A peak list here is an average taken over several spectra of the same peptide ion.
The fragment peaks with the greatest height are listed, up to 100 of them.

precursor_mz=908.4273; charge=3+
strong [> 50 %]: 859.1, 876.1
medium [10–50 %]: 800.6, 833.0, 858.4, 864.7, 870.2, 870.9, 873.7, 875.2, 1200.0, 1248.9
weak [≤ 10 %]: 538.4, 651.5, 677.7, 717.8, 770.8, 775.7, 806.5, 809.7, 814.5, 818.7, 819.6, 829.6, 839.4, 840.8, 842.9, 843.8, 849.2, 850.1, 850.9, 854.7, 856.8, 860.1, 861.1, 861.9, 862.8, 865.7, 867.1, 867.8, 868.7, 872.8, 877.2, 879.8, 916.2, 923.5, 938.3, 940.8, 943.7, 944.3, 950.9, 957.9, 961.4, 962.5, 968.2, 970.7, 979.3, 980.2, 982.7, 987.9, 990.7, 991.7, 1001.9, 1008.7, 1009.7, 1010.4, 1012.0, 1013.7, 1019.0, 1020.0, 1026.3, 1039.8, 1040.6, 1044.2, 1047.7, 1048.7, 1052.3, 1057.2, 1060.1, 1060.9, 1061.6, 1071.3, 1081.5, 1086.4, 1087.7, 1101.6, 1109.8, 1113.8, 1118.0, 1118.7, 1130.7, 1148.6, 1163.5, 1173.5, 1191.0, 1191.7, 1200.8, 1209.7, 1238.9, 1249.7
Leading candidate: NIYDDLQKSNENNS(ph)EEVIHLLR
Match confidence: 50%
Other candidates: NIYDDLQKS(ph)NENNSEEVIHLLR - 50%
These differ only in where the modification sits.
Matched peaks, taking the likeliest candidate: y4+ (538.4), y5+ (651.5), y20+++ (833.0), b14++ (858.4), y21-H2O+++ (864.7), y21+++ (870.9), b15-H3PO4++ (873.7), precursor-H3PO4+++ (876.1), b8+ or y8-H2O+ (990.7), y8+ (1008.7), y20-H3PO4++ (1200.0), y20++ (1248.9)

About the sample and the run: Biological source: Plasmodium falciparum. The peptide ions were fragmented by CID. Low-resolution MS/MS; allow 0.5 m/z on fragment masses.